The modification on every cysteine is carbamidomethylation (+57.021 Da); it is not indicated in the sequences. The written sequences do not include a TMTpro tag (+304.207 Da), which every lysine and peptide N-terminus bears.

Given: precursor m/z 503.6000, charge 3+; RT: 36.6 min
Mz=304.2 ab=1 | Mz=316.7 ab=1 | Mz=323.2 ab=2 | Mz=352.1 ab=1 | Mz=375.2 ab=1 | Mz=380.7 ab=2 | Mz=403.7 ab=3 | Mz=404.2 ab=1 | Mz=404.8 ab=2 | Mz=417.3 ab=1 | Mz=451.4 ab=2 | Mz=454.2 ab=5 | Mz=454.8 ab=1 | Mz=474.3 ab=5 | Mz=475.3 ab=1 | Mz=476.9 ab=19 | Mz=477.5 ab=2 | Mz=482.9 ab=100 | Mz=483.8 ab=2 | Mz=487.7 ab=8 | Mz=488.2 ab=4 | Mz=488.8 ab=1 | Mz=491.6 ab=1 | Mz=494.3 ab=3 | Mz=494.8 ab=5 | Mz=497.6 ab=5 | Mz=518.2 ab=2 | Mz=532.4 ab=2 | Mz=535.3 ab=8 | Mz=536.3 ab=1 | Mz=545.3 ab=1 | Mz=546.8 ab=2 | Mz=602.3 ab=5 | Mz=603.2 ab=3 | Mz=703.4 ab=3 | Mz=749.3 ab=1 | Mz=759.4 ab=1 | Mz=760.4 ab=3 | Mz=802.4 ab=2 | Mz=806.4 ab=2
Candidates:
1) MVPAGM(ox)GAGLER | 99%
PTMs: oxidation on M6
Calculated monoisotopic mass: 1507.7812 Da
Precursor mass error: -2.0 ppm
Bond coverage: 6 of 11
Protein: Heterogeneous nuclear ribonucleoprotein M (HNRNPM, P52272)
Order not shown by the fragments: M1-V2, P3-A4, G9-R12
Fragment ions:
482.9	b7++
535.3	b2+
487.7	y10++
454.2	b6++
474.3	y4+
602.3	y6+
497.6	p-H2O+++
703.4	b4+
403.7	y8++
760.4	b5+
536.3	b2+ 13C
475.3	y4+ 13C

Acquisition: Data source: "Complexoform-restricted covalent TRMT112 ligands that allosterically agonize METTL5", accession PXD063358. The sample was taken from Homo sapiens. Sample conditions: strain: Ramos; material: cells; extract: streptavidin enrichment of probe-labelled proteins (protein-directed ABPP); method: TMT multiplex, MS3, Orbitrap; multiplexed conditions: DMSO or competitors FWG-1A, FWG-1B, FWG-2A, FWG-2B (50 µM, 3 h) followed by alkyne probes FWG-3A, FWG-3B, FWG-4A, FWG-4B (10 µM, 1 h); fraction: 07. Digested with trypsin. Dissociation method: CID. Fragments were measured at unit resolution, so match them within 0.5 m/z.